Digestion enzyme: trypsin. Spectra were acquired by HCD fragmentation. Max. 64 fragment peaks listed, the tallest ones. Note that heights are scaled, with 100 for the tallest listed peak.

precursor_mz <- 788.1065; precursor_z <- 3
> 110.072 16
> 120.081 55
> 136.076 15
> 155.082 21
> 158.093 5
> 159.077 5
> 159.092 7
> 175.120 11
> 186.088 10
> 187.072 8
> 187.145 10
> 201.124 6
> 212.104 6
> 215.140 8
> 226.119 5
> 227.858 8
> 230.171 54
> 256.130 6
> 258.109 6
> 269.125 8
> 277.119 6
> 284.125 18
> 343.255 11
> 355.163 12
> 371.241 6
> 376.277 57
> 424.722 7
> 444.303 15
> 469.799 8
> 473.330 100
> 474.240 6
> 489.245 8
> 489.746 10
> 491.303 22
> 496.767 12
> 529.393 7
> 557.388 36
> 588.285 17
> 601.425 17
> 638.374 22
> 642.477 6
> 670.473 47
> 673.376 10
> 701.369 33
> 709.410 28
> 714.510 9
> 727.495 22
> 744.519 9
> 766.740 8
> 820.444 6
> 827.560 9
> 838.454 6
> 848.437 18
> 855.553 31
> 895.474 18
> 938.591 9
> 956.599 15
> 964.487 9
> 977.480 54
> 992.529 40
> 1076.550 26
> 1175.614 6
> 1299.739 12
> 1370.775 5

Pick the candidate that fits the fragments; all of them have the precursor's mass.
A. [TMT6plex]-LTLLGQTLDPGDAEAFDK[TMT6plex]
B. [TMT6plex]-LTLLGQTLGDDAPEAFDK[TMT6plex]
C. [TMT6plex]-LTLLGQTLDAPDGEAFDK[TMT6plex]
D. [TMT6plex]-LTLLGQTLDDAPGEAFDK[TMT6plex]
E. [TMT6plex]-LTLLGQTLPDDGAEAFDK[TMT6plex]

Candidate D, [TMT6plex]-LTLLGQTLDDAPGEAFDK[TMT6plex]. Matched b and y fragment ions: 12 for A, 12 for B, 13 for C, 17 for D and 12 for E.

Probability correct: 0.90
Matched peaks: 376.277 -> y(1) | 491.303 -> y(2) | 638.374 -> y(3) | 709.410 -> y(4) | 838.454 -> y(5) | 895.474 -> y(6) | 992.529 -> y(7) | 496.767 -> y(7)^2 | 343.255 -> b(1) | 444.303 -> b(2) | 557.388 -> b(3) | 670.473 -> b(4) | 727.495 -> b(5) | 855.553 -> b(6) | 956.599 -> b(7) | 1299.739 -> b(10) | 1370.775 -> b(11) | 820.444 -> y(5)-H2O | 938.591 -> b(7)-H2O | 529.393 -> a(3) | 642.477 -> a(4) | 827.560 -> a(6) | 155.082 -> int(PG) | 158.093 -> int(GQ-CO) | 159.077 -> int(DA-CO) | 186.088 -> int(GQ) | 187.072 -> int(DA) | 187.145 -> int(TL-CO) | 215.140 -> int(TL) | 226.119 -> int(APG) | 258.109 -> int(GEA) | 284.125 -> int(DAP) | 355.163 -> int(APGE) | 120.081 -> Imm-F | 230.171 -> whole tag